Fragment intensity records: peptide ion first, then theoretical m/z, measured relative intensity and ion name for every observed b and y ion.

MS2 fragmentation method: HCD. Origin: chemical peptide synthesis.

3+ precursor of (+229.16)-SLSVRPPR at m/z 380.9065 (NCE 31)
[
(175.119 100) <y1>
(185.116 16) <y3^2>
(263.166 2) <y4^2>
(272.172 21) <y2>
(312.701 6) <y5^2>
(317.202 22) <b1>
(356.217 9) <y6^2>
(369.224 99) <y3>
(386.748 57) <b5^2>
(412.759 11) <y7^2>
(430.286 41) <b2>
(435.274 21) <b6^2>
(483.800 12) <b7^2>
(517.318 86) <b3>
(616.387 18) <b4>
(711.426 3) <y6>
]

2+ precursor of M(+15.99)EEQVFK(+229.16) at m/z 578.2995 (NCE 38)
[
(277.085 30) <b2>
(376.276 58) <y1>
(406.128 21) <b3>
(523.344 100) <y2>
(534.186 9) <b4>
(622.413 42) <y3>
(750.471 23) <y4>
(879.514 16) <y5>
(1008.556 3) <y6>
]

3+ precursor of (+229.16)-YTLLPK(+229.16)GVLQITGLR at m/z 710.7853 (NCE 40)
[
(175.119 55) <y1>
(288.203 2) <y2>
(345.224 8) <y3>
(393.234 44) <b1>
(446.272 13) <y4>
(494.281 63) <b2>
(559.356 9) <y5>
(587.884 18) <b6^2>
(607.365 96) <b3>
(616.394 31) <b7^2>
(657.427 4) <y10^2>
(665.929 44) <b8^2>
(687.415 13) <y6>
(705.953 100) <y11^2>
(720.449 77) <b4>
(722.471 36) <b9^2>
(762.495 27) <y12^2>
(786.500 50) <b10^2>
(800.499 22) <y7>
(817.502 1) <b5>
(819.037 10) <y13^2>
(843.042 8) <b11^2>
(869.561 21) <y14^2>
(893.566 6) <b12^2>
(899.567 8) <y8>
(922.076 7) <b13^2>
(956.589 39) <y9>
(978.619 10) <b14^2>
(1313.847 6) <y10>
(1330.850 1) <b8>
(1410.899 53) <y11>
(1523.984 8) <y12>
(1738.115 1) <y14>
]

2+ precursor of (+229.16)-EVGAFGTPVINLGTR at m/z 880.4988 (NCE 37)
[
(175.119 26) <y1>
(276.167 3) <y2>
(333.188 8) <y3>
(359.213 100) <b1>
(446.272 9) <y4>
(458.281 34) <b2>
(514.298 2) <y10^2>
(515.303 31) <b3>
(560.315 10) <y5>
(586.340 42) <b4>
(673.399 7) <y6>
(733.408 20) <b5>
(772.468 3) <y7>
(790.430 19) <b6>
(869.520 31) <y8>
(891.477 38) <b7>
(970.568 6) <y9>
(988.530 2) <b8>
(1027.589 22) <y10>
(1087.599 14) <b9>
(1174.658 18) <y11>
(1200.683 4) <b10>
(1245.695 9) <y12>
(1302.716 32) <y13>
(1314.725 4) <b11>
(1401.785 25) <y14>
(1427.810 1) <b12>
]

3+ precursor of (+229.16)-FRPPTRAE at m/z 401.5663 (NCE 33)
[
(148.060 15) <y1>
(219.098 8) <y2>
(267.173 100) <b2^2>
(287.153 10) <y5^2>
(315.700 7) <b3^2>
(335.680 36) <y6^2>
(375.199 9) <y3>
(377.239 33) <b1>
(413.730 8) <y7^2>
(414.750 15) <b5^2>
(476.246 27) <y4>
(533.340 8) <b2>
(573.299 92) <y5>
(670.352 83) <y6>
]

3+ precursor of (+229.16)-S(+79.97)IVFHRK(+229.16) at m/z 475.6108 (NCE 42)
[
(266.692 13) <y2^2>
(335.222 20) <y3^2>
(376.276 100) <y1>
(397.169 22) <b1>
(408.756 30) <y4^2>
(458.290 21) <y5^2>
(514.832 14) <y6^2>
(525.278 2) <b6^2>
(532.377 4) <y2>
(609.321 10) <b3>
(669.436 3) <y3>
(756.389 2) <b4>
(816.504 3) <y4>
(915.573 1) <y5>
]

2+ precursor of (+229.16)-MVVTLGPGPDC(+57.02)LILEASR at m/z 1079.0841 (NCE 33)
[
(175.119 20) <y1>
(262.151 4) <y2>
(333.188 22) <y3>
(361.211 78) <b1>
(460.279 100) <b2>
(462.231 8) <y4>
(559.348 96) <b3>
(575.315 15) <y5>
(660.395 93) <b4>
(664.337 12) <y12^2>
(688.399 3) <y6>
(692.848 6) <y13^2>
(773.479 75) <b5>
(801.483 4) <y7>
(830.501 79) <b6>
(961.514 46) <y8>
(984.575 9) <b8>
(1173.593 7) <y10>
(1196.655 11) <b10>
(1230.615 7) <y11>
(1327.667 36) <y12>
(1384.689 53) <y13>
(1497.773 13) <y14>
(1582.853 4) <b13>
(1598.821 16) <y15>
(1697.889 7) <y16>
(1796.958 4) <y17>
]

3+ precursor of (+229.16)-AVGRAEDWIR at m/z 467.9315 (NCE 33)
[
(175.119 28) <y1>
(288.203 3) <y2>
(301.207 5) <b1>
(307.203 10) <b4^2>
(400.276 6) <b2>
(407.243 7) <b6^2>
(457.297 4) <b3>
(464.756 100) <b7^2>
(474.282 34) <y3>
(551.294 4) <y9^2>
(557.796 33) <b8^2>
(589.309 9) <y4>
(614.338 15) <b9^2>
(718.352 5) <y5>
(789.389 7) <y6>
(928.505 1) <b7>
(1114.584 1) <b8>
]

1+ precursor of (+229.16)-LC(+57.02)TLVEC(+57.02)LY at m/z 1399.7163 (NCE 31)
[
(343.254 19) <b1>
(503.285 23) <b2>
(604.333 45) <b3>
(717.417 100) <b4>
(816.485 88) <b5>
(945.528 79) <b6>
(1105.558 59) <b7>
(1218.642 32) <b8>
]

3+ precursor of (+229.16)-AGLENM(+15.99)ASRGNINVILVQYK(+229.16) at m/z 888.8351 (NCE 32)
[
(301.207 40) <b1>
(376.276 100) <y1>
(539.339 100) <y2>
(600.355 20) <b4>
(667.398 100) <y3>
(730.380 20) <b12^2>
(766.466 100) <y4>
(787.401 40) <b13^2>
(836.936 60) <b14^2>
(879.550 80) <y5>
(893.478 80) <b15^2>
(902.536 20) <y14^2>
(950.020 40) <b16^2>
(992.634 40) <y6>
]

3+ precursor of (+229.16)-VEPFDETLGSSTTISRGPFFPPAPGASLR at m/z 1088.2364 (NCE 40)
[
(175.119 66) <y1>
(288.203 5) <y2>
(329.239 76) <b1>
(458.281 95) <b2>
(555.334 8) <b3>
(600.346 38) <y6>
(671.383 7) <y7>
(702.402 14) <b4>
(768.436 27) <y8>
(778.920 5) <y15^2>
(817.429 51) <b5>
(835.462 8) <y16^2>
(865.489 100) <y9>
(885.986 5) <y17^2>
(936.510 10) <y18^2>
(946.472 26) <b6>
(975.505 9) <b16^2>
(980.026 5) <y19^2>
(1012.557 16) <y10>
(1023.542 10) <y20^2>
(1047.520 23) <b7>
(1052.053 17) <y21^2>
(1052.542 12) <b18^2>
(1108.595 12) <y22^2>
(1159.119 14) <y23^2>
(1159.626 16) <y11>
(1160.604 12) <b8>
(1199.610 16) <b20^2>
(1217.625 6) <b9>
(1223.640 50) <y24^2>
(1256.679 22) <y12>
(1281.153 6) <y25^2>
(1313.700 42) <y13>
(1403.214 25) <y27^2>
]

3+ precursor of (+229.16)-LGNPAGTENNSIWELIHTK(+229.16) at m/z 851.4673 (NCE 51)
[
(307.695 2) <y3^2>
(343.254 27) <b1>
(364.237 2) <y4^2>
(376.276 32) <y1>
(400.276 25) <b2>
(477.323 36) <y2>
(514.319 100) <b3>
(611.371 12) <b4>
(614.382 13) <y3>
(682.409 20) <b5>
(727.466 2) <y4>
(739.430 15) <b6>
(840.478 6) <b7>
(969.520 4) <b8>
(1083.563 2) <b9>
(1197.606 2) <b10>
]

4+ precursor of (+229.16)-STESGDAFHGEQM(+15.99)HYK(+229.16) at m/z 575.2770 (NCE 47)
[
(317.202 21) <b1>
(338.703 17) <y3^2>
(376.276 90) <y1>
(412.220 2) <y4^2>
(418.250 26) <b2>
(539.339 100) <y2>
(547.292 41) <b3>
(581.272 4) <b9^2>
(609.783 8) <b10^2>
(634.325 11) <b4>
(661.302 2) <y15^3>
(674.304 7) <b11^2>
(676.398 19) <y3>
(691.346 13) <b5>
(738.334 2) <b12^2>
(806.373 95) <b6>
(877.410 29) <b7>
(1024.479 13) <b8>
]

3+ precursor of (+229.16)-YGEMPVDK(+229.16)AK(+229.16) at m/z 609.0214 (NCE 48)
[
(376.276 46) <y1>
(393.234 28) <b1>
(402.789 21) <y3^2>
(447.313 35) <y2>
(450.255 33) <b2>
(460.302 4) <y4^2>
(558.363 8) <y6^2>
(579.298 100) <b3>
(623.883 2) <y7^2>
(710.338 28) <b4>
(804.571 4) <y3>
(807.391 4) <b5>
(906.459 2) <b6>
(919.598 3) <y4>
(1021.486 12) <b7>
(1115.719 3) <y6>
]